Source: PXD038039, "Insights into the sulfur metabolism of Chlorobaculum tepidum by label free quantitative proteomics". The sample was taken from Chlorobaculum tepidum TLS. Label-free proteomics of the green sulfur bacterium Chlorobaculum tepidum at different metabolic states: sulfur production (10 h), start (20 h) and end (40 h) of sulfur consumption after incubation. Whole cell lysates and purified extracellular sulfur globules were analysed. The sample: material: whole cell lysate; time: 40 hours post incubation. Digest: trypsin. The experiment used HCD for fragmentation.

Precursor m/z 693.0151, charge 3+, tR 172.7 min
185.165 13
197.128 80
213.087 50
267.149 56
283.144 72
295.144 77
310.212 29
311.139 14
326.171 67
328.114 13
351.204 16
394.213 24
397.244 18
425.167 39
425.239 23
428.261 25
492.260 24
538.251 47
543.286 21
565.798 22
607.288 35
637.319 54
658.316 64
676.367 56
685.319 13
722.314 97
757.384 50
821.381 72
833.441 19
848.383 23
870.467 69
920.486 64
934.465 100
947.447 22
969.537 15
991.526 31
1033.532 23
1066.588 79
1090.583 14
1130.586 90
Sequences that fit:
#1 YFPDPDLVPVLVDDGM[+15.9949]IR (99%)
Modifications: oxidation on M16 | Theoretical neutral mass: 2076.0238 Da | Precursor error: -0.1 ppm | Backbone bonds with an ion: 9 of 17 | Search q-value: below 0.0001 | From protein: Aspartyl/glutamyl-tRNA(Asn/Gln) amidotransferase subunit B (gatB, Q8KAE8) | Protein positions: 270-287 | Organism: Chlorobaculum tepidum | Precursor neutral mass: 2076.023 Da
Labelled peaks: 283.144: a2, 295.144: y5-H2O(2+), 310.212: int LVP, 311.139: b2, 326.171: int PDL, 328.114: int DPD, 425.167: int PDPD, 425.239: int PDLV, 428.261: y4-CH4SO, 492.260: y4, 538.251: int PDPDL, 543.286: y5-CH4SO, 565.798: y10(2+), 607.288: y5, 637.319: int PDPDLV, 658.316: y6-CH4SO, 722.314: y6, 757.384: y7-CH4SO, 821.381: y7, 848.383: b7, 870.467: y8-CH4SO, 934.465: y8, 947.447: b8, 969.537: y9-CH4SO, 1033.532: y9, 1066.588: y10-CH4SO, 1130.586: y10